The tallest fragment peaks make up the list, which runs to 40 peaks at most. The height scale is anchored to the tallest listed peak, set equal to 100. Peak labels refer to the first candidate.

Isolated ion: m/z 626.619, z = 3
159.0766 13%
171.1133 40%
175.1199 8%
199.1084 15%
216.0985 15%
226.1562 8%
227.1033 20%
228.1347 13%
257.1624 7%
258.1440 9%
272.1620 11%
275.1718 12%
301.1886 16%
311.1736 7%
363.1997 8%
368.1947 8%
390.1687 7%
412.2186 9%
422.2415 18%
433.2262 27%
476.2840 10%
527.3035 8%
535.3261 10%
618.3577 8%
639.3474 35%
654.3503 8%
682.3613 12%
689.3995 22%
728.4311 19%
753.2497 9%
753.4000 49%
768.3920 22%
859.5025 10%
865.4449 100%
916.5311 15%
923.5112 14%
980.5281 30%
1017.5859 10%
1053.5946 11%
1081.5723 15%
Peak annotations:
  175.1199 y1
  311.1736 y5-H2O++
  363.1997 y3
  390.1687 int PEY
  433.2262 y7++
  476.2840 y4
  639.3474 y5
  753.2497 b7
  768.3920 y6
  865.4449 y7
Peptide matches: {"SSMDM(+15.99)QGFIPEYLSTR": "50%", "SSM(+15.99)DMQGFIPEYLSTR": "40%"}
These differ only in where the modification sits.
Neutral mass: 1876.835 Da
Another precursor seems to contribute: GLTGGIAM(+15.99)LFQK (2+), giving b2 171.1133, b3 272.1620, y2 275.1718, y3 422.2415, y4 535.3261, y5 682.3613, y6 753.4000, y8 923.5112, y9 980.5281, y10 1081.5723

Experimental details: The sample derives from Bombyx mori. Cryo-milled whole animals lysed in LDS/DTT, short NuPAGE gel run, in-gel trypsin digestion, C18 StageTips; 50 cm C18 nanoLC, Orbitrap Exploris 480, positive mode, top-20 DDA; MaxQuant LFQ. Experimental condition: material: whole animal; time: pupa, day 3 post-pupation; stage: pupa. Proteins were digested with trypsin. The instrument in this experiment was Orbitrap Exploris 480; ions were fragmented by HCD.